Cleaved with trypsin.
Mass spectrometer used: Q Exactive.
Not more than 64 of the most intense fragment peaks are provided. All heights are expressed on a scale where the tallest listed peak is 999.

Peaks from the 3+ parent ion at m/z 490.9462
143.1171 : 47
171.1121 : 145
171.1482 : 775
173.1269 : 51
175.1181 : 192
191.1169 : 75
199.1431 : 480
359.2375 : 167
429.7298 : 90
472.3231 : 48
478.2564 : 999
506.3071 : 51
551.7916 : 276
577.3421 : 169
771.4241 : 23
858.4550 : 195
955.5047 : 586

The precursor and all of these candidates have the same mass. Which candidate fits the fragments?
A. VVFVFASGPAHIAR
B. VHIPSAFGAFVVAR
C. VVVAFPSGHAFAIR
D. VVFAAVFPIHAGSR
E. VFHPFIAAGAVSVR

C: VVVAFPSGHAFAIR. Looking at matched b and y ions, we get 3 for A, 1 for B, 11 for C, 2 for D and 1 for E.

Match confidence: firm, 99%
Identified fragments:
478.2564 y9++
171.1482 a2
955.5047 y9
199.1431 b2
551.7916 y10++
858.4550 y8
175.1181 y1
577.3421 y5
359.2375 y3
171.1121 internal VA
429.7298 y8++
506.3071 y4
143.1171 internal VA-CO
771.4241 y7